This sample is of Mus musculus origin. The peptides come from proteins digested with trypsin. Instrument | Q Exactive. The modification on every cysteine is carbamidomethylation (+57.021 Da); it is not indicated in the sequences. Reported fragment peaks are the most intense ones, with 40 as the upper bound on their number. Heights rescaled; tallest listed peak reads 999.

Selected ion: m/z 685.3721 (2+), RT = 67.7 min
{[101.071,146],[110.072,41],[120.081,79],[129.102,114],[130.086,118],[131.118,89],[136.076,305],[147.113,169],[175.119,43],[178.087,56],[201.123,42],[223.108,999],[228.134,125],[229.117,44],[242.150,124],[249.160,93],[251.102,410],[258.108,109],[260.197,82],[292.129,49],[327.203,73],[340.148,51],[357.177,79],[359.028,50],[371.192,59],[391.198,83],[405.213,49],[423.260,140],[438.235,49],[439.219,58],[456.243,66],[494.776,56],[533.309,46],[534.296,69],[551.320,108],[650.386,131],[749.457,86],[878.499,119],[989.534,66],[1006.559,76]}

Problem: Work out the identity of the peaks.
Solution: 147.113 y1+, 260.197 y2+, 423.260 y3+, 551.320 y4+, 650.386 y5+, 749.457 y6+, 878.499 y7+, 1006.559 y8+, 251.102 b2+, 129.102 y1-H2O+, 130.086 y1-NH3+, 533.309 y4-H2O+, 534.296 y4-NH3+, 989.534 y8-NH3+, 494.776 y8-H2O++, 223.108 a2+, 201.123 EV-CO internal, 228.134 VQ internal, 229.117 EV internal, 242.150 IQ internal, 258.108 QE internal, 292.129 QY internal, 327.203 VVQ internal, 357.177 QEV internal, 371.192 IQE internal, 391.198 VQY internal, 405.213 YIQ internal, 456.243 QEVV internal, 101.071 immonium Q, 136.076 immonium Y

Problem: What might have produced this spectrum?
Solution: SYIQEVVQYIK [99%]